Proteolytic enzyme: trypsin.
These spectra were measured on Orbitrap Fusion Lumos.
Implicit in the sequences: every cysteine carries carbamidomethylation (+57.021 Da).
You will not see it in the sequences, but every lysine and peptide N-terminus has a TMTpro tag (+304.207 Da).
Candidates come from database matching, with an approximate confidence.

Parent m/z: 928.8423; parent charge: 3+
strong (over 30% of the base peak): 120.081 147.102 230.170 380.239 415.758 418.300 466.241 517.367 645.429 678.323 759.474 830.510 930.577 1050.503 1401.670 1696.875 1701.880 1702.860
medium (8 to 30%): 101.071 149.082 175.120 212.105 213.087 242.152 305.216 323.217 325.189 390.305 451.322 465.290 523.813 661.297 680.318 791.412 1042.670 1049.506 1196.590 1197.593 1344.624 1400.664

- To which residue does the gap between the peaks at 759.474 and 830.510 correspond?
  The residue matching the gap of 71.036 is alanine (A), residue mass 71.037.

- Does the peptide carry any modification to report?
  No, nothing to report.

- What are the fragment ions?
  175.120 y1 | 466.241 y3 | 678.323 y5 | 791.412 y6 | 1049.506 y9 | 1400.664 y12 | 418.300 b1 | 517.367 b2 | 645.429 b3 | 759.474 b4 | 830.510 b5 | 1042.670 b7 | 661.297 y5-NH3 | 390.305 a1 | 213.087 int PD | 242.152 int IQ | 325.189 int NLP | 101.071 immonium Q | 120.081 immonium F | 305.216 cleaved tag

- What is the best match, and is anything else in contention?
  IVQNAVIQTIGFFGSNLPDYQR (very strong, 99%)

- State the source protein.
  Protein EFR3 homolog A (Efr3a, Q8BG67), residues 375 to 396.

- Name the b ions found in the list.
  b1, b2, b3, b4, b5 and b7.